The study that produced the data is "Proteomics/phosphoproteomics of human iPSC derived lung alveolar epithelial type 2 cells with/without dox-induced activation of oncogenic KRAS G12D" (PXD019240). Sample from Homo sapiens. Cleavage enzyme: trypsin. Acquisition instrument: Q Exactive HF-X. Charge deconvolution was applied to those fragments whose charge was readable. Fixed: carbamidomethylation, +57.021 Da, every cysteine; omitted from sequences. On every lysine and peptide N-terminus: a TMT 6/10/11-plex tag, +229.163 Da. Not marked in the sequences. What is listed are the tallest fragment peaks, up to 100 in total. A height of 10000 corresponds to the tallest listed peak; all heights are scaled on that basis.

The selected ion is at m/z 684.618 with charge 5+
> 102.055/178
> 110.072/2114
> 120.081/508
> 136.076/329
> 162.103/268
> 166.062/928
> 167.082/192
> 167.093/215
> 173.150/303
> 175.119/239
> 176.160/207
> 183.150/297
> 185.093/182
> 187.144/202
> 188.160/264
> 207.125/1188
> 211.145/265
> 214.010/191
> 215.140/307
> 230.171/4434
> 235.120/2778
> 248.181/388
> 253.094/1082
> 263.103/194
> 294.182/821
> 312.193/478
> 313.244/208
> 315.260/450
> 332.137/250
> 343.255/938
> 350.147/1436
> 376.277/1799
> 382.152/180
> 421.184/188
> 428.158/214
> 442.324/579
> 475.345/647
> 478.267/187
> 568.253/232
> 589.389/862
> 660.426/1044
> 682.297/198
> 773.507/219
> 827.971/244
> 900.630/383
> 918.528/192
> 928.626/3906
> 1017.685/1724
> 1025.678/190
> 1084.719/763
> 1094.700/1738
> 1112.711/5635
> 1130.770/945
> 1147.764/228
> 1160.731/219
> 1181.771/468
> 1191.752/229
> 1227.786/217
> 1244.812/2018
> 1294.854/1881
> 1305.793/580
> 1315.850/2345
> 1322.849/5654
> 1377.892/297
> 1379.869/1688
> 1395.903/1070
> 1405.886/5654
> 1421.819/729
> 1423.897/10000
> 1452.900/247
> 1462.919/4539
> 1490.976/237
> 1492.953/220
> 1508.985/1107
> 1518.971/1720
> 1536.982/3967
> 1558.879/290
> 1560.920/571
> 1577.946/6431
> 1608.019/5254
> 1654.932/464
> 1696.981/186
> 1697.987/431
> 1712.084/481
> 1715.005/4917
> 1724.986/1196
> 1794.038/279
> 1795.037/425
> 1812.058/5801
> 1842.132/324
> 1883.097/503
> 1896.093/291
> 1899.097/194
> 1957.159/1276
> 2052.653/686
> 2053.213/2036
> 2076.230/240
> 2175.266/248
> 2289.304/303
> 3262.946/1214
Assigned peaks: y1 +K (376.277), y2 +V (475.345), y3 +N (589.389), y4 +A (660.426), y5 +K (1017.685), y6 +I (1130.770), y7 +N (1244.812), y8 +A (1315.850), y9 +F (1462.919), y10 +D (1577.946), y11 +H (1715.005), y12 +P (1812.058), y13 +A (1883.097), b1 +L (343.255), b2 +V (442.324), b4 +EK (928.626), b5 +P (1025.678), b6 +S (1112.711), b8 +PL (1322.849), b9 +T (1423.897), b10 +L (1536.982), b11 +A (1608.019), b13 +PH (1842.132), b14 +D (1957.159), b16 +FA (2175.266), b17 +N (2289.304), y7-NH3 (1227.786), y10-NH3 (1560.920), y11-H2O (1696.981), y11-NH3 (1697.987), y12-H2O (1794.038), y12-NH3 (1795.037), b6-H2O (1094.700), b7-H2O (1191.752), b9-H2O (1405.886), b10-H2O (1518.971), a1 (315.260), a4 (900.630), a6 (1084.719), a8 (1294.854), a9 (1395.903), a10 (1508.985), internal PS-H2O (167.082), internal PL-CO (183.150), internal PS (185.093), internal LT-CO (187.144), internal PH-CO (207.125), internal PL (211.145), internal LT (215.140), internal PH (235.120), internal HD (253.094), internal DF (263.103), internal PLT-H2O (294.182), internal PLT (312.193), internal PHD (350.147), internal APHD (421.184), internal PHDFA (568.253), internal PHDFAN (682.297), imm E (102.055), imm H (110.072), imm F (120.081), cleaved tag (230.171)
Match: LVEKPSPLTLAPHDFANIKANVK
Probability correct: 0.99
Mods: only the fixed ones
Theoretical neutral mass: 3418.0523 Da
Bonds covered: 20 of 22
From protein: Coatomer subunit beta (COPB1, P53618)
Species: Homo sapiens